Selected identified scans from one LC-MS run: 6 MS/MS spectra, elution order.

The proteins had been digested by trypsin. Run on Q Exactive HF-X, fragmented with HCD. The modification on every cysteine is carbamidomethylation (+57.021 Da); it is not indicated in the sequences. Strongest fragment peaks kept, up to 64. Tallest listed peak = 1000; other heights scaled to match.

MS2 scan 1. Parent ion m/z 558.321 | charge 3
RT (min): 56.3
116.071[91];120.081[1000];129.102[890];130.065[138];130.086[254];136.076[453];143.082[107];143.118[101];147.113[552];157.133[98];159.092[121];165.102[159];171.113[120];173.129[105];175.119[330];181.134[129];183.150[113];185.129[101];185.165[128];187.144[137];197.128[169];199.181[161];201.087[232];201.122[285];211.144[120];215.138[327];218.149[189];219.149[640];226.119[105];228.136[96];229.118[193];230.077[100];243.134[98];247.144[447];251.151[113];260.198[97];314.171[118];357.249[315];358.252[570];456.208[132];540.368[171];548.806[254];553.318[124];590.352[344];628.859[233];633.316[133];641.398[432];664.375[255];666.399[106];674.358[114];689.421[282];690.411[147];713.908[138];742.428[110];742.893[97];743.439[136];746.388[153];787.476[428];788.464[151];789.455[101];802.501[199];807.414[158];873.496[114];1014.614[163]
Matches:
  FVVAGGGAGGIGTAAALKR (90%)
Order taken from the database: F1-V2, G5-A8, G9-I11, G12-K18
Marked peaks: 120.081 = immonium F, 219.149 = a2+, 247.144 = b2+, 787.476 = y8+, 175.119 = y1+, 664.375 = y16++, 628.859 = y15++, 1014.614 = y11+, 713.908 = y17++, 228.136 = internal-VAG

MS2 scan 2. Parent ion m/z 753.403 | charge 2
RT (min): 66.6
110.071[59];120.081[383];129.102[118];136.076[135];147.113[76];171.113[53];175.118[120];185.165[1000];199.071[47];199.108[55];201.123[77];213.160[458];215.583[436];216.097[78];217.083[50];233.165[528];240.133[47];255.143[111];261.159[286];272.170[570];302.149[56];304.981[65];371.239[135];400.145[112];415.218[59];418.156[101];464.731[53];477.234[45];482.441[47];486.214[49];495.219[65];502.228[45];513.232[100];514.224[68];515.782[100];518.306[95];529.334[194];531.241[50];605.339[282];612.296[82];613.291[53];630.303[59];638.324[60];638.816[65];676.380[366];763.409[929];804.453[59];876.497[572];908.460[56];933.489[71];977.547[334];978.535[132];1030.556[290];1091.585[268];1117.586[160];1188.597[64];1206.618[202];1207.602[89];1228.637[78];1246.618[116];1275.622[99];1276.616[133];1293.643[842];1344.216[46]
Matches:
  VLSDNTLSASFVPR (99%)
Order taken from the database: V1-L2
Marked peaks: 185.165 = a2+, 763.409 = y7+, 1293.643 = y12+, 876.497 = y8+, 272.170 = y2+, 213.160 = b2+, 120.081 = immonium F, 676.380 = y6+, 977.547 = y9+, 605.339 = y5+, 1091.585 = y10+, 1206.618 = y11+, 371.239 = y3+, 1276.616 = y12-NH3+, 175.118 = y1+, 255.143 = y2-NH3+, 418.156 = internal-SDNT, 1275.622 = y12-H2O+, 518.306 = y4+, 612.296 = b6-H2O+, 216.097 = internal-NT, 201.123 = internal-LS, 638.816 = y12-NH3++, 1188.597 = y11-H2O+, 638.324 = y12-H2O++, 415.218 = b4+, 630.303 = b6+, 613.291 = b6-NH3+

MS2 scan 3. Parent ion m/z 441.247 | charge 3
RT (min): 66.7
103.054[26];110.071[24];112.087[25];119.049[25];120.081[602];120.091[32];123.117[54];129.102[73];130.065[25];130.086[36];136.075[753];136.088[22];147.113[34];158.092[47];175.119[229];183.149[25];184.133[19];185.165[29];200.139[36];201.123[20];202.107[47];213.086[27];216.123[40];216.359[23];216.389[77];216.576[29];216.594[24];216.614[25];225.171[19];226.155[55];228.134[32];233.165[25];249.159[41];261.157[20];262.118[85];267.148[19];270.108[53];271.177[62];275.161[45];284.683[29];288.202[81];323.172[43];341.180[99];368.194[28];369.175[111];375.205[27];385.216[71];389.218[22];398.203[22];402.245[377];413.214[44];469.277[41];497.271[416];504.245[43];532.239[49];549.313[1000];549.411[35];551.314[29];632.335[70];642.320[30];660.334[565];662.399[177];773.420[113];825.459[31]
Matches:
  KPDGVYIFNLR (99%)
Order taken from the database: K1-P2
Marked peaks: 549.313 = y4+, 136.075 = immonium Y, 120.081 = immonium F, 660.334 = b6+, 497.271 = b5+, 402.245 = y3+, 175.119 = y1+, 662.399 = y5+, 773.420 = b7+, 369.175 = internal-PDGV, 341.180 = b3+, 262.118 = internal-FN, 288.202 = y2+, 385.216 = y3-NH3+, 632.335 = a6+, 271.177 = y2-NH3+, 226.155 = b2+, 270.108 = internal-PDG, 532.239 = internal-PDGVY, 158.092 = y1-NH3+, 275.161 = y4++, 323.172 = b3-H2O+, 469.277 = a5+, 200.139 = internal-NL-CO, 228.134 = internal-NL, 825.459 = y6+, 642.320 = b6-H2O+, 375.205 = internal-IFN, 213.086 = internal-PD, 233.165 = internal-IF-CO, 112.087 = immonium R-NH3, 398.203 = b4+, 261.157 = internal-IF

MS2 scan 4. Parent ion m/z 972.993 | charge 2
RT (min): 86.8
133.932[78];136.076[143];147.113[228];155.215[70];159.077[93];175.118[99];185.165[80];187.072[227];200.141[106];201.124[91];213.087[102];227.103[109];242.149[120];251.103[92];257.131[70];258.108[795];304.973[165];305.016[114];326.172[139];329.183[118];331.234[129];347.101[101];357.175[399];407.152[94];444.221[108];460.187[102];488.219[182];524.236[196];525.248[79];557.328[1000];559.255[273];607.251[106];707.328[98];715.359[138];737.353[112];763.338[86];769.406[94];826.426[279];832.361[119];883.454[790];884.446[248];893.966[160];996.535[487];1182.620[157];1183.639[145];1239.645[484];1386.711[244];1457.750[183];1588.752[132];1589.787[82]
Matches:
  DAAVMAFGSVLGGPDPEALK (99%)
Order taken from the database: D1-A2, S9-V10, P14-D15, P16-E17, A18-L19
Marked peaks: 557.328 = y5+, 258.108 = b3+, 883.454 = y9+, 996.535 = y10+, 1239.645 = y13+, 357.175 = b4+, 826.426 = y8+, 559.255 = b6+, 1386.711 = y14+, 147.113 = y1+, 187.072 = b2+, 1457.750 = y15+, 488.219 = b5+, 1182.620 = y12+, 331.234 = y3+, 242.149 = internal-AAV, 832.361 = b9-H2O+, 329.183 = a4+, 227.103 = internal-PE, 213.087 = internal-PD, 769.406 = y7+, 159.077 = a2+, 763.338 = b8+

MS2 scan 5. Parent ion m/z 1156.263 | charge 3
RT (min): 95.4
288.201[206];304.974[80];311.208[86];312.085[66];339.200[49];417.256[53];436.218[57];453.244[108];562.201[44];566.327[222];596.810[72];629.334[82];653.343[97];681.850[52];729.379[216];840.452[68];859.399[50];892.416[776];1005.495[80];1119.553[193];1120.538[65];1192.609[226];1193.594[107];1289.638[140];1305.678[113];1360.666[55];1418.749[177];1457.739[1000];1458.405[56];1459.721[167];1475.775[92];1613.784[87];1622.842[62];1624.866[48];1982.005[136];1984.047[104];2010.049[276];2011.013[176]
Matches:
  FLRPDFTSLDILGFGSSGVPAGINIPNYDDIR (90%)
Order taken from the database: F1-R3, P4-D5, F6-D10, S16-V19, G22-I23, P26-D30, I31-R32
Marked peaks: 1457.739 = y13+, 892.416 = y7+, 2010.049 = b19+, 1192.609 = b10+, 566.327 = internal-PAGINI, 729.379 = y13++, 288.201 = y2+, 1119.553 = y9+, 1418.749 = b12+, 1289.638 = y11+, 1305.678 = b11+, 453.244 = internal-PAGIN, 653.343 = b11++, 1475.775 = b13+, 629.334 = b5+, 1005.495 = y8+, 596.810 = b10++, 840.452 = b15++, 1622.842 = b14+, 1360.666 = y12+, 417.256 = b3+, 339.200 = internal-PAGI

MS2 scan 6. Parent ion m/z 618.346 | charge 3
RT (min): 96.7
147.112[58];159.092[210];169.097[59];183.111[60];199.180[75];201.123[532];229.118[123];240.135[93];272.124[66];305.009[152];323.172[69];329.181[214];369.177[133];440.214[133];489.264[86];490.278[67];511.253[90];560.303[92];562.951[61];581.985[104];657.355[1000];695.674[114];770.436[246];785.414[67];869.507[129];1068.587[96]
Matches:
  DLGWSLLAQVLPAAEAAK (90%)
Order taken from the database: D1-L2, G3-L7, A8-Q9, A14-A17
Marked peaks: 657.355 = y7+, 201.123 = a2+, 770.436 = y8+, 329.181 = y7++, 159.092 = immonium W, 440.214 = internal-PAAEA, 369.177 = internal-PAAE, 869.507 = y9+, 229.118 = b2+, 240.135 = internal-PAA, 560.303 = y6+, 511.253 = internal-PAAEAA, 489.264 = y5+, 490.278 = y10-H2O++, 785.414 = b7+, 272.124 = internal-AAE, 169.097 = internal-PA, 147.112 = y1+